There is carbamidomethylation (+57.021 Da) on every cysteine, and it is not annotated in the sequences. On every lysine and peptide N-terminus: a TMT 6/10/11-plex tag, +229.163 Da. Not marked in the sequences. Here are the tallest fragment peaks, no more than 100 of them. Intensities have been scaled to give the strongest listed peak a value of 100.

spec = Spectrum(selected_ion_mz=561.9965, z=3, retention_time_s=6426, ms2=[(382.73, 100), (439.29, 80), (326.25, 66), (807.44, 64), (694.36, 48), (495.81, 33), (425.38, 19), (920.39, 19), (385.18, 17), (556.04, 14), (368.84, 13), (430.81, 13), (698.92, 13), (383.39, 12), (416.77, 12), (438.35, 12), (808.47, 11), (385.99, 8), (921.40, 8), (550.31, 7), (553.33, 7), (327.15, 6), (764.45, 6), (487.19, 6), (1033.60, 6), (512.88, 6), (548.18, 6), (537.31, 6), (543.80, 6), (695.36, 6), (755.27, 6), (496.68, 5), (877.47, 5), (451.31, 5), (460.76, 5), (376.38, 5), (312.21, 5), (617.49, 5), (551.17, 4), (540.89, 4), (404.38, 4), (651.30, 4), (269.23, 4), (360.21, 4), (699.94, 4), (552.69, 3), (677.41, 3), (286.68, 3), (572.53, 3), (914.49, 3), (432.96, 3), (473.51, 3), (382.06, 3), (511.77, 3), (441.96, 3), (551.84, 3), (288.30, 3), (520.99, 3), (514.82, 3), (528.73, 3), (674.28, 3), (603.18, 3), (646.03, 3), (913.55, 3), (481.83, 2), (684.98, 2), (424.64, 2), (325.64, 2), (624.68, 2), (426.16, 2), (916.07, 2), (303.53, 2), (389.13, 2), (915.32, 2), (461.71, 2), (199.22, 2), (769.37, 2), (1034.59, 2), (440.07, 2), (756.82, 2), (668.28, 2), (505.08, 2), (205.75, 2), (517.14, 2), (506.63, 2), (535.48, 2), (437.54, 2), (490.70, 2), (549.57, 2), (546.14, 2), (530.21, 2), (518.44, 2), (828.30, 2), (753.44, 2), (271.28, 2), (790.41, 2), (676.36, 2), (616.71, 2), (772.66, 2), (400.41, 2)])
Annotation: 288.30 y2, 451.31 y3, 694.36 y5, 807.44 y6, 920.39 y7, 460.76 y7^2, 1033.60 y8, 438.35 b2, 537.31 b3, 651.30 b4, 326.25 b4^2, 764.45 b5, 382.73 b5^2, 877.47 b6, 439.29 b6^2, 495.81 b7^2, 698.92 b10^2, 556.04 precursor-H2O^3, 695.36 y5 iso1, 808.47 y6 iso1, 921.40 y7 iso1, 1034.59 y8 iso1
Best match: AHVNLLLENYLR
Estimated confidence: high, 99%
Modified residues: only the fixed ones
Formula: C74[13C]4H127N20[15N]O20
Mass error: +0.4 ppm
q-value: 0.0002

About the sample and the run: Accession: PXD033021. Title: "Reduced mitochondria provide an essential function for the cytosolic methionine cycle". The sample under study is from Paratrimastix pyriformis. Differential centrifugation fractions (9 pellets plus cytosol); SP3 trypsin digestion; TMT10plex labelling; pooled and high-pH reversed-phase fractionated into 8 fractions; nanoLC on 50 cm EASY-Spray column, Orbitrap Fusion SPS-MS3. For digestion, trypsin was used. Instrument used: Orbitrap Fusion. Fragmentation used: CID. Fragments were measured at unit resolution, so match them within 0.5 m/z.